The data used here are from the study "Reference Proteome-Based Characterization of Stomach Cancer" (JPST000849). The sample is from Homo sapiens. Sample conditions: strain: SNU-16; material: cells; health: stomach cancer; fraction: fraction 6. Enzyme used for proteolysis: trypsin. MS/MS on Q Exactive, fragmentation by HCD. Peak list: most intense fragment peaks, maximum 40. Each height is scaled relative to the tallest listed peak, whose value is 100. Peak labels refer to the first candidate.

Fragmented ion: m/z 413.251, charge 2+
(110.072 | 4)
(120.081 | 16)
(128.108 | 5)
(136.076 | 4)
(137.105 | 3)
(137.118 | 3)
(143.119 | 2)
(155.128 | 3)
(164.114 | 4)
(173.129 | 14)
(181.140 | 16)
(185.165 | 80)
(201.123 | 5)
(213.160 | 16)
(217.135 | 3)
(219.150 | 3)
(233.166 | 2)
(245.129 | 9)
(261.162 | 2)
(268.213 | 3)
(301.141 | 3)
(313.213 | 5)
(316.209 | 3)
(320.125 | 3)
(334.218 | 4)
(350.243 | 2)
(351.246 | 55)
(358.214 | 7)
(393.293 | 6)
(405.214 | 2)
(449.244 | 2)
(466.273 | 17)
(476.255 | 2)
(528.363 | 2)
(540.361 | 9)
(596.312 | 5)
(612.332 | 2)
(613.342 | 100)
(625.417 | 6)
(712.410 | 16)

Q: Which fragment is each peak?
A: 181.140 [y1+ +R(+6)], 351.246 [y3+ +GL], 466.273 [y4+ +D], 613.342 [y5+ +F], 712.410 [y6+ +V], 213.160 [b2+ +LV], 164.114 [y1-NH3+], 334.218 [y3-NH3+], 449.244 [y4-NH3+], 596.312 [y5-NH3+], 185.165 [a2+], 320.125 [FDG internal], 120.081 [immonium F]

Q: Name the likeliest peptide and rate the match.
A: LVFDGLR(+6)
Match confidence: very strong